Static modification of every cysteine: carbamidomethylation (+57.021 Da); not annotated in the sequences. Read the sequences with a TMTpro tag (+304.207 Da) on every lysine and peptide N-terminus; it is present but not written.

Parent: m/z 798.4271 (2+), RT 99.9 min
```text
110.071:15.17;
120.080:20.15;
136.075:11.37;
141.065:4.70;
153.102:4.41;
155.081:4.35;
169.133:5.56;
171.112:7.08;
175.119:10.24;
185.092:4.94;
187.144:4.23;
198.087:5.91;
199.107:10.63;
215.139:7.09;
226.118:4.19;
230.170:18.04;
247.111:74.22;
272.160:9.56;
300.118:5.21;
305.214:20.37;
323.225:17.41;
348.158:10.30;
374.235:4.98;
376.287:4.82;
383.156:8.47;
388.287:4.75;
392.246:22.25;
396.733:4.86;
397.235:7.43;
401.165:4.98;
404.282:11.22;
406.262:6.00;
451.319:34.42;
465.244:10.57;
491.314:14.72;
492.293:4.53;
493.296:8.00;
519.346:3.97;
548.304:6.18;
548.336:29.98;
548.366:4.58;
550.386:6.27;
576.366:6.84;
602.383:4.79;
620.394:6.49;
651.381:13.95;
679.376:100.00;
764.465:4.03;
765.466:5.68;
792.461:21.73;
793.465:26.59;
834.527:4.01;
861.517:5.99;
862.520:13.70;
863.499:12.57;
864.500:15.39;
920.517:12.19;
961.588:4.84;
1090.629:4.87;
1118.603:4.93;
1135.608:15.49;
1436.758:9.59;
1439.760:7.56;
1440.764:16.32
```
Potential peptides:
- SVGMIAGGTGITPM [0.99]
Modified residues: only the fixed ones | Error: +0.8 ppm | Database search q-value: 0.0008 | Organism: Mus musculus | Specificity: one end was not made by the enzyme | Stretches of unproven order: G8-G10, P13-M14
Assignments:
y2 247.111
internal TGI 272.160
tag ion 305.214
y3 348.158
b1 392.246
b2 491.314
b3 548.336
a4 651.381
b4 679.376
a5 764.465
b5 792.461
b6 863.499
b7 920.517
b10 1135.608

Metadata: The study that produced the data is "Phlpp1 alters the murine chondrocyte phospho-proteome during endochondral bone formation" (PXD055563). The material is from Mus musculus. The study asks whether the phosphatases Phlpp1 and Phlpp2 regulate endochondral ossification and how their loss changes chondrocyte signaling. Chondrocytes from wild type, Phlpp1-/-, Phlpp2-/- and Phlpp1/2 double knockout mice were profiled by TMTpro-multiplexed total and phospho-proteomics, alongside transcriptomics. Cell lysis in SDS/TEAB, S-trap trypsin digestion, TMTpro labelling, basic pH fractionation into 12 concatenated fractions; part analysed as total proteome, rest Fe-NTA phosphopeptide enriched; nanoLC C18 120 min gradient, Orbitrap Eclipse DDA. Recorded for this sample: material: chondrocytes; extract: total protein (unenriched); fraction: 10. Protein cleavage by trypsin.